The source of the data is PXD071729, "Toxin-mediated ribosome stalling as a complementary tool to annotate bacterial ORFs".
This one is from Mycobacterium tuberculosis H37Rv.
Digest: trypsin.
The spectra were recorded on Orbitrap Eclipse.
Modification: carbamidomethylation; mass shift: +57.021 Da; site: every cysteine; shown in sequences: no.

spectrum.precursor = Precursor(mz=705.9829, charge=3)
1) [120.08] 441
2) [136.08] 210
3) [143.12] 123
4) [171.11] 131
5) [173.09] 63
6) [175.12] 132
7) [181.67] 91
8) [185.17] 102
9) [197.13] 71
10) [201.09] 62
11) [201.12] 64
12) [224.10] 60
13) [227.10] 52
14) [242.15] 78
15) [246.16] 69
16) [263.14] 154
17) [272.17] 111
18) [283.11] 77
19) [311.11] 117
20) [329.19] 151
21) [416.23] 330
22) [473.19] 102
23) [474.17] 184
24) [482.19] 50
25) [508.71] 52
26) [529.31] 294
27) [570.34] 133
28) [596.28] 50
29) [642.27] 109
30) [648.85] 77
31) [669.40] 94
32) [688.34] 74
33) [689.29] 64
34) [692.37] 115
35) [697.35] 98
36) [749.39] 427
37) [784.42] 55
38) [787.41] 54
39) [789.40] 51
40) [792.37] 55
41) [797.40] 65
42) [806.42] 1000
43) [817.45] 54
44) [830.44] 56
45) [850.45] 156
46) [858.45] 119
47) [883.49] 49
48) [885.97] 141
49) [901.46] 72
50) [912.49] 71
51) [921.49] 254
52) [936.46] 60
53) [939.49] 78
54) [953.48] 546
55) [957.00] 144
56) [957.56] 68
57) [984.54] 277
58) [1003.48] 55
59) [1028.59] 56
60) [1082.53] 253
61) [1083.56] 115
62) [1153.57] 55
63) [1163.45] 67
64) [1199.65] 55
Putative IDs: {"M[+15.9949]YYSVSDTAEFGGYLSGPR": 0.99}
PTMs: oxidation on M1; Elemental formula: C94H134N22O32S; Share of listed intensity explained: 56%; Backbone bonds with an ion: 13 of 18; Protein match: Ketol-acid reductoisomerase (NADP(+)) (ilvC, P9WKJ7); Protein positions: 248-266; Stretches of unproven order: M1-Y2, S4-T8
Labelled peaks: F immonium 120.08, Y immonium 136.08, internal TA 173.09, y1 175.12, internal AE 201.09, internal LS 201.12, y2 272.17, a2 283.11, b2 311.11, y3 329.19, y4 416.23, b3 474.17, y5 529.31, b5-64 596.28, y6 692.37, y7 749.39, y8-17 789.40, y8 806.42, y9-17 936.46, y9 953.48, y10 1082.53, y11 1153.57, b10 1163.45